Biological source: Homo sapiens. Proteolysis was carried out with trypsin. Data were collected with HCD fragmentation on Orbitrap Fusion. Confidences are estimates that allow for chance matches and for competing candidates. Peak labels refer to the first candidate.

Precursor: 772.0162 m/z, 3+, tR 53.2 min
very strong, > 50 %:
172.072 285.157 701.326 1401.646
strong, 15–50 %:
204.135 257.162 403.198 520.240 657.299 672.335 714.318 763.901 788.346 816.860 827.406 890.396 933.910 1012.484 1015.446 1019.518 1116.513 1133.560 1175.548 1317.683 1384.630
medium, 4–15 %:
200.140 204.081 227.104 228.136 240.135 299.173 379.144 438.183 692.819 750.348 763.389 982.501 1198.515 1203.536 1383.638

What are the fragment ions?
204.14: y2 +GK
520.24: y5 +NSD
657.30: y6 +H
714.32: y7 +G
827.41: y8 +L
1012.48: y10 +GQ
1175.55: y11 +Y
1401.65: y13 +PE
701.33: y13^2+
788.35: y14^2+ +C[Propionamide]
816.86: y15^2+ +G
890.40: y16^2+ +F
933.91: y17^2+ +S
1015.45: y18^2+ +Y
172.07: b2 +GN
285.16: b3 +L
1383.64: y13-H2O
1384.63: y13-NH3
692.82: y13-NH3^2+
257.16: a3
200.14: int(NL-CO)
227.10: int(PE)
228.14: int(NL)
299.17: int(GQL)
379.14: int(FGC[Propionamide])

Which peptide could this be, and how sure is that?
GNLYSFGC[Propionamide]PEYGQLGHNSDGK
Confidence: probable, 90%
Runners-up: none

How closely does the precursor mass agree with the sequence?
Expected m/z 772.0113; deviation +6.4 ppm.